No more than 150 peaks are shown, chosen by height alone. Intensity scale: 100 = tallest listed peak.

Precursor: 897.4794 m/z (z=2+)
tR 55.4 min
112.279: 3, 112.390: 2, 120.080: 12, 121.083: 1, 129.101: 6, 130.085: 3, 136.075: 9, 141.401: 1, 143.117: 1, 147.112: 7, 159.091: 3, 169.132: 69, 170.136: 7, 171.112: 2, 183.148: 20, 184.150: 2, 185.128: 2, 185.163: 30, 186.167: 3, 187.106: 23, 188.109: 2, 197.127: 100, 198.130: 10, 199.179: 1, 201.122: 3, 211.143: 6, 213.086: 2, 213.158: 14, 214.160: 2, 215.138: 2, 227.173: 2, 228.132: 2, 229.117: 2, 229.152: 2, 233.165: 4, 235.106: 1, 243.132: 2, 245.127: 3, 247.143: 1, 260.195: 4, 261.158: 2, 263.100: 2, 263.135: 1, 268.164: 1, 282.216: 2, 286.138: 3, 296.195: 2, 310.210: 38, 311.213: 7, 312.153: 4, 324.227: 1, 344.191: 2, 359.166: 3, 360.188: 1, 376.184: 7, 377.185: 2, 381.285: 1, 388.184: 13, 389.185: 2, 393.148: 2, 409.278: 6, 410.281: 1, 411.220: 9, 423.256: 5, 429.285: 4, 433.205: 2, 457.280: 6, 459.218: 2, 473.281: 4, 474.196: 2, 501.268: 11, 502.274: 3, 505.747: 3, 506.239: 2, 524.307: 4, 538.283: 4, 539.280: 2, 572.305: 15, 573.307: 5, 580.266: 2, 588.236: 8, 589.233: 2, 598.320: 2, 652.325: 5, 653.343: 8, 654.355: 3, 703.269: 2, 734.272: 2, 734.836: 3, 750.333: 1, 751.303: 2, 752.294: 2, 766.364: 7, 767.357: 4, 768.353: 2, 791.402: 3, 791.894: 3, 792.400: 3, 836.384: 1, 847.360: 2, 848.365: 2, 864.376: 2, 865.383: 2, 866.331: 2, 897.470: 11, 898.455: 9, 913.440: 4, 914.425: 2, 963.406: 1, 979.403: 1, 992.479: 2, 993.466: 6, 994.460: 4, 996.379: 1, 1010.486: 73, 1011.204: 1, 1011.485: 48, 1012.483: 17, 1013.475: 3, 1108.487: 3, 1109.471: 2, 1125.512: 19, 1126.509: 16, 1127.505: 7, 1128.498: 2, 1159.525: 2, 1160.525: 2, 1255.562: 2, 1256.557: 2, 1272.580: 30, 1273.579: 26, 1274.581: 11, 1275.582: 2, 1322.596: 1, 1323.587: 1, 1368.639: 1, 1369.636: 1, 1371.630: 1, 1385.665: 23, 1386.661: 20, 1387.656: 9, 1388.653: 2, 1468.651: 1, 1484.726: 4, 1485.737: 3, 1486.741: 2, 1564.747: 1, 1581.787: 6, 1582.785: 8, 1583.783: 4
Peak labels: 120.080 [F immonium], 121.083 [F immonium M+1], 129.101 [y1-H2O], 130.085 [y1-NH3], 136.075 [Y immonium], 147.112 [y1], 169.132 [int PV-CO], 170.136 [int PV-CO M+1], 183.148 [int IP-CO], 184.150 [int IP-CO M+1], 185.163 [a2], 186.167 [a2 M+1], 197.127 [int PV], 198.130 [int PV M+1], 211.143 [int IP], 213.086 [int DP], 213.158 [b2], 214.160 [b2 M+1], 233.165 [int IF-CO], 235.106 [int FD-CO], 245.127 [int PF], 260.195 [y2], 261.158 [int IF], 263.100 [int FD], 282.216 [a3], 310.210 [b3], 311.213 [b3 M+1], 359.166 [int PFN], 376.184 [int IFD], 377.185 [int IFD M+1], 381.285 [a4], 409.278 [b4], 410.281 [b4 M+1], 423.256 [y3], 457.280 [int PVIF], 474.196 [int DPFN], 505.747 [y8(2+)], 538.283 [y4], 572.305 [int PVIFD], 573.307 [int PVIFD M+1], 588.236 [int PFNND], 652.325 [y5], 751.303 [int PFNNDY], 766.364 [y6], 791.402 [y13(2+)], 897.470 [prec(2+)], 913.440 [y7], 992.479 [y8-H2O], 993.466 [y8-NH3], 1010.486 [y8], 1011.485 [y8 M+1], 1012.483 [y8 M+2], 1108.487 [y9-NH3], 1125.512 [y9], 1126.509 [y9 M+1], 1127.505 [y9 M+2], 1255.562 [y10-NH3], 1256.557 [y10-NH3 M+1], 1272.580 [y10], 1273.579 [y10 M+1], 1274.581 [y10 M+2], 1275.582 [y10 M+3], 1368.639 [y11-NH3], 1369.636 [y11-NH3 M+1], 1385.665 [y11], 1386.661 [y11 M+1], 1387.656 [y11 M+2], 1388.653 [y11 M+3], 1484.726 [y12], 1485.737 [y12 M+1], 1486.741 [y12 M+2], 1564.747 [y13-NH3], 1581.787 [y13], 1582.785 [y13 M+1], 1583.783 [y13 M+2]
Top hit: VIPVIFDPFNNDYLK
Confidence: 99%
Molecular formula: C87H128N18O23
Monoisotopic mass: 1792.9400 Da
Matched intensity: 79%
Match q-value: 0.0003

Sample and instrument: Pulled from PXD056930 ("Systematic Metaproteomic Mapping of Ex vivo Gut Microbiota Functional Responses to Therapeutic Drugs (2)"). Sample conditions: organism: human gut metagenome; material: feces (ex vivo cultured gut microbiota). Protein cleavage by trypsin. Setup: Orbitrap Exploris 480, HCD.